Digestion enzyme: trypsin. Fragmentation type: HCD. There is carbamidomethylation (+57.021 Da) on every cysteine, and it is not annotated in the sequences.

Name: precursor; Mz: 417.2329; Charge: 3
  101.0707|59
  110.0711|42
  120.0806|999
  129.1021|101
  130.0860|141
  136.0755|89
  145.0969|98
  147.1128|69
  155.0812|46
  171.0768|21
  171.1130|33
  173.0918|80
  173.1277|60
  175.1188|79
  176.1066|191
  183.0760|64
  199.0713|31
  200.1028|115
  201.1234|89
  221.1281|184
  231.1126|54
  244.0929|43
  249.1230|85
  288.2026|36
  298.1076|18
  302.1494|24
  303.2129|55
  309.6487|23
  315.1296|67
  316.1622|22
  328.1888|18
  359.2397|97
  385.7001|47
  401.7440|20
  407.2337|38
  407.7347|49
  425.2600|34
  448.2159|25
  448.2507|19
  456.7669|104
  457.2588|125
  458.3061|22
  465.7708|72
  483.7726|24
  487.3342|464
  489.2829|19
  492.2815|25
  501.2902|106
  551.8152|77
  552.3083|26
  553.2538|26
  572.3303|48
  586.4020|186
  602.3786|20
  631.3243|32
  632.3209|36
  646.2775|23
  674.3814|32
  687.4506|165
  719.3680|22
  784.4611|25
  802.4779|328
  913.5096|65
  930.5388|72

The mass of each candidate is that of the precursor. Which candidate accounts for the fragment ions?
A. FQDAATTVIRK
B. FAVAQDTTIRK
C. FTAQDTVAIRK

FTAQDTVAIRK, choice C. b and y ions with a match: 4 for A, 3 for B and 13 for C.

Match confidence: 0.99
Fragment assignments: imm(Q) at 101.0707, imm(F) at 120.0806, y1-H2O at 129.1021, y1-NH3 at 130.0860, int TA-CO at 145.0969, y1 at 147.1128, int TA-H2O at 155.0812, int VA at 171.1130, int TA at 173.0918, int TV-CO at 173.1277, int AQ at 200.1028, int TV at 201.1234, a2 at 221.1281, b2-H2O at 231.1126, int QD at 244.0929, b2 at 249.1230, b3-H2O at 302.1494, y2 at 303.2129, int AQD at 315.1296, y7++ at 401.7440, b4 at 448.2159, y8-H2O++ at 456.7669, y8-NH3++ at 457.2588, y8++ at 465.7708, y4 at 487.3342, y9-H2O++ at 492.2815, y9++ at 501.2902, y10++ at 551.8152, y5 at 586.4020, b6-H2O at 646.2775, y6 at 687.4506, y7-H2O at 784.4611, y7 at 802.4779, y8-NH3 at 913.5096, y8 at 930.5388